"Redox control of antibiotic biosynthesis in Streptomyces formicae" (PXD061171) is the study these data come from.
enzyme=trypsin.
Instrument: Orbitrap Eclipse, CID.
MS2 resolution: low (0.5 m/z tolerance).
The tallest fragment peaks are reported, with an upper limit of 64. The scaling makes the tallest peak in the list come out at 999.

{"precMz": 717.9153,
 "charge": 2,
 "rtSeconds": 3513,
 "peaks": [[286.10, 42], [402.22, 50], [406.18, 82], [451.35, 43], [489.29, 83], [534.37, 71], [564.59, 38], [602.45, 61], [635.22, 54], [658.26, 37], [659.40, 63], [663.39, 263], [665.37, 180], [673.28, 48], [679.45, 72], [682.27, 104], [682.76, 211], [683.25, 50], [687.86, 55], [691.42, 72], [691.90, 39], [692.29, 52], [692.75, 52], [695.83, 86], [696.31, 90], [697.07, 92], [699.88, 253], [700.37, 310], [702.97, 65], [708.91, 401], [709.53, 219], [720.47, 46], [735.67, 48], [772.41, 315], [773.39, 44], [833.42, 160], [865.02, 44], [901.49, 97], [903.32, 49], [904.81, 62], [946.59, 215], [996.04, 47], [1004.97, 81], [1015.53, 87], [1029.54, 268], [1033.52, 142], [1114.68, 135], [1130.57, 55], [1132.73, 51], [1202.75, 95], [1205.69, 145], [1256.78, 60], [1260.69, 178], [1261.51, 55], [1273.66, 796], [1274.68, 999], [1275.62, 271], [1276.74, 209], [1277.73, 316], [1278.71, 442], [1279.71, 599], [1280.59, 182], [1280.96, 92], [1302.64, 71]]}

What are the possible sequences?
- (+304.21)-TQEGLLSVQR (confidence 0.99)

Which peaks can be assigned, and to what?
y3 402.22; y4 489.29; y5 602.45; y7 772.41; y8 901.49; y8^2 451.35; y9 1029.54; b1 406.18; b2 534.37; b3 663.39; b4 720.47; b5 833.42; b6 946.59; b7 1033.52; b8 1132.73; b9 1260.69; y2-NH3 286.10; b7-H2O 1015.53; b8-H2O 1114.68; a3 635.22; prec-H2O^2 708.91; y7 13C 773.39; b9 13C 1261.51

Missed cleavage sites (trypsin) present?
No site was missed.

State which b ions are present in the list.
b1, b2, b3, b4, b5, b6, b7, b8 and b9.

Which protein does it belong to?
Peptidase S45, penicillin amidase (KY5_0653c, A0A291Q1Q8), residues 552 to 561.